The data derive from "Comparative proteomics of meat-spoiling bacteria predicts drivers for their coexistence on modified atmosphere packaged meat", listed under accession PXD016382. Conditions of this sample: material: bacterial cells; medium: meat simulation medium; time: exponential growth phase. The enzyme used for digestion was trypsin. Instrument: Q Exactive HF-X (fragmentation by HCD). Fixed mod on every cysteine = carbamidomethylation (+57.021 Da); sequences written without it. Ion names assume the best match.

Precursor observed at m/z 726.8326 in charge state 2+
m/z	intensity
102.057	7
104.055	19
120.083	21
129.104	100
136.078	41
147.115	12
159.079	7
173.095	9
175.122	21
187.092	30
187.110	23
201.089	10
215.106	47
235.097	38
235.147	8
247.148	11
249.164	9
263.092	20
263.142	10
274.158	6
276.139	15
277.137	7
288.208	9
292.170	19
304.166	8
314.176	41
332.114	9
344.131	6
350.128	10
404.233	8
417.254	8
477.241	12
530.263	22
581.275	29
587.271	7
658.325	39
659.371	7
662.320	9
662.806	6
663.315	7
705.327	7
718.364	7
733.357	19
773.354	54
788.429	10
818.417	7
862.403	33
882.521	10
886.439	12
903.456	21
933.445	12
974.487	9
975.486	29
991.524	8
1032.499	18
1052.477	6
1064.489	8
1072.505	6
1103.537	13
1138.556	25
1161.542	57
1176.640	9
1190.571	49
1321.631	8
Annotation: 175.122 = y1; 288.208 = y2; 417.254 = y3; 788.429 = y6; 903.456 = y7; 1032.499 = y8; 1103.537 = y9; 1190.571 = y10; 263.092 = b2; 350.128 = b3; 587.271 = y10-17^2; 332.114 = b3-18; 235.097 = a2; 102.057 = E immonium; 104.055 = M immonium
Best hit: MMSAEDEEIELR
Confidence in the match: very strong, 99%
Lower-ranked matches: none in contention
Elemental formula: C58H97N15O24S2; Monoisotopic mass: 1451.6272 Da; Bonds covered: 8 of 11; Protein match: DNA-directed RNA polymerase subunit beta (rpoB, A0A1D2JV75); Residues: 1142-1153; Protein's organism: Brochothrix thermosphacta
Probable second peptide in the scan: KYPMDIEQWDK, charge 2, m/z 726.86; its peaks: 147.115 = y1; 292.170 = b2; 705.327 = y5; 818.417 = y6; 933.445 = y7; 1064.489 = y8; 1161.542 = y9